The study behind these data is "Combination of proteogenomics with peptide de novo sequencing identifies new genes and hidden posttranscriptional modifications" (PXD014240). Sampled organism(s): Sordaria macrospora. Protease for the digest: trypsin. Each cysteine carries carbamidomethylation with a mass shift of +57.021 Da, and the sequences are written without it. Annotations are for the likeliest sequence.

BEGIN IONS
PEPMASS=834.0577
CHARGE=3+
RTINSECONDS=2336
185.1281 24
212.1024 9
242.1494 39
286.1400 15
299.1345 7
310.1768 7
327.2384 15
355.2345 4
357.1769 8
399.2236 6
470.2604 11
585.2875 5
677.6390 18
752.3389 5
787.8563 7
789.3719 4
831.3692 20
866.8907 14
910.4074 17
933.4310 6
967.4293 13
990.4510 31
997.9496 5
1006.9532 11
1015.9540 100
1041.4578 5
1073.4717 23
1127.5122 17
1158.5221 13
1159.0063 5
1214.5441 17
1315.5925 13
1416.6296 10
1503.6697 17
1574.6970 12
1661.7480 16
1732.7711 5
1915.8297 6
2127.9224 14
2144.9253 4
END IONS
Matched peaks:
310.1768,y2
585.2875,y5
789.3719,y7
933.4310,y9
990.4510,y10
1127.5122,y11
1214.5441,y12
1315.5925,y13
1416.6296,y14
1503.6697,y15
752.3389,y15²⁺
1574.6970,y16
787.8563,y16²⁺
1661.7480,y17
831.3692,y17²⁺
1732.7711,y18
866.8907,y18²⁺
910.4074,y19²⁺
967.4293,y20²⁺
1015.9540,y21²⁺
1073.4717,y22²⁺
1158.5221,y24²⁺
185.1281,b2
242.1494,b3
355.2345,b4
470.2604,b5
1915.8297,y20-H2O
1006.9532,y21-H2O²⁺
2127.9224,y22-H2O
327.2384,a4
212.1024,internal-PN
286.1400,internal-GLD
299.1345,internal-PNS
399.2236,internal-LGLD
Peptide: ALGLDPNSASASTTSHGGSGFSSTYK [almost certain, 99%]
Formula: C105H162N30O41
Theoretical neutral mass: 2499.1514 Da
Mass error: -0.0 ppm
Matched intensity: 92%
Cleavages seen: 19 of 25
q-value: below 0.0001
Source protein: protein-ribulosamine 3-kinase (SMACR_08907, A0A8S8ZDA6)
Residues: 12-37
Organism: Sordaria macrospora
Measured neutral mass: 2499.151 Da